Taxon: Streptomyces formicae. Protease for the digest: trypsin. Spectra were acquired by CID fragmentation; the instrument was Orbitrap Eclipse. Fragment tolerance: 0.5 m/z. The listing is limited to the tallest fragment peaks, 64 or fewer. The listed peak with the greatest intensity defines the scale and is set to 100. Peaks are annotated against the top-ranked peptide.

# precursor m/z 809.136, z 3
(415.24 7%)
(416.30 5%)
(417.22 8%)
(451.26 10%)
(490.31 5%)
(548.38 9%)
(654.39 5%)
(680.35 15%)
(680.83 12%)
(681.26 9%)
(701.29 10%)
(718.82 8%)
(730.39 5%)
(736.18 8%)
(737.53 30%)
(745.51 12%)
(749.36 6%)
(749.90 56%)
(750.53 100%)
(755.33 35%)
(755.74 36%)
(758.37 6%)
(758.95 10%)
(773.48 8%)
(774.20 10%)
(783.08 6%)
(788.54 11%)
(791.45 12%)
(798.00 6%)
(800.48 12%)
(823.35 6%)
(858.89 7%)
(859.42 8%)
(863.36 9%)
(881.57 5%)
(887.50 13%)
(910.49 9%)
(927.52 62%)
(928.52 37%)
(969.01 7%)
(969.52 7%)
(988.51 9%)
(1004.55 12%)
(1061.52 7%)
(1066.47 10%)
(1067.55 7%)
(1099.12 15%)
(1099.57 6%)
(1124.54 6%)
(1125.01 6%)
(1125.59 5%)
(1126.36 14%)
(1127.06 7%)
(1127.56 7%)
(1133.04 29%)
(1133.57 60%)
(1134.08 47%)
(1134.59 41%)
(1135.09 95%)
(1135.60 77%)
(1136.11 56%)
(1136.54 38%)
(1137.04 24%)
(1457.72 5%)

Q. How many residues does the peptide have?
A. The peptide is 14 residues long.

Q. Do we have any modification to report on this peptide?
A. Modified: yes (a TMTpro tag on the N-terminus, a TMTpro tag on K9 and a TMTpro tag on K14).

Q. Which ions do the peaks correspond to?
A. y(1) 451.26, y(3) 701.29, y(5) 927.52, y(6)++ 680.35, y(8)++ 758.95, y(10)++ 858.89, y(11)++ 887.50, y(13)++ 1004.55, b(2) 490.31, b(5) 823.35, b(6) 910.49, b(8) 1066.47, b(9)++ 749.90, b(11)++ 863.36, b(13)++ 988.51, y(5) iso1 928.52, b(8) iso1 1067.55

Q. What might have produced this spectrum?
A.
1. (tmtpro)-NAYGISGVK(tmtpro)PESYK(tmtpro) (99%)

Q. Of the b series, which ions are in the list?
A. b2, b5, b6, b8, b9, b11 and b13.